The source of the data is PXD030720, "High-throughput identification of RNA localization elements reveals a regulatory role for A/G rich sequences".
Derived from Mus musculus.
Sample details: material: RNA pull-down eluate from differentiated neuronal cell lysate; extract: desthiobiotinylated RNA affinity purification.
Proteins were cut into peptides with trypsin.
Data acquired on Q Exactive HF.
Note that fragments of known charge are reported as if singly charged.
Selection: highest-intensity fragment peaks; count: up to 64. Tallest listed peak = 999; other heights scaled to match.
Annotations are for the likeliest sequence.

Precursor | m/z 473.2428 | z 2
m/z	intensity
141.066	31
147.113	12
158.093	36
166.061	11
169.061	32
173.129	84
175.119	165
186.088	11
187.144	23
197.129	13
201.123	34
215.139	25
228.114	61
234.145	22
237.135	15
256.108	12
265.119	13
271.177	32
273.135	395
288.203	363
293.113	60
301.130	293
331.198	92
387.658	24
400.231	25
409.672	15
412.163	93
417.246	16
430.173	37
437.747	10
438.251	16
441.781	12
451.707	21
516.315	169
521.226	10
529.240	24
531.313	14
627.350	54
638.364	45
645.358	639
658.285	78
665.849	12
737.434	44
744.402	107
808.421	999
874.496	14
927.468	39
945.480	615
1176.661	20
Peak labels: y1+ +R 175.119, y2+ +I 288.203, y3+ +E 417.246, y4+ +V 516.315, y5+ +E 645.358, y6+ +Y 808.421, b2+ +HY 301.130, b3+ +E 430.173, b4+ +V 529.240, b5+ +E 658.285, y1-NH3+ 158.093, y2-NH3+ 271.177, y5-H2O+ 627.350, b3-H2O+ 412.163, a2+ 273.135, p+ 945.480, int(YE-CO) 265.119, int(YE) 293.113, int(YEVE) 521.226
Best candidate: HYEVEIR
Confidence in the match: 99%
PTMs: none
Theoretical neutral mass: 944.4716 Da
Intensity explained: 82%
Cleavages seen: 6 of 6
Taxon: Mus musculus
Observed mass: 944.471 Da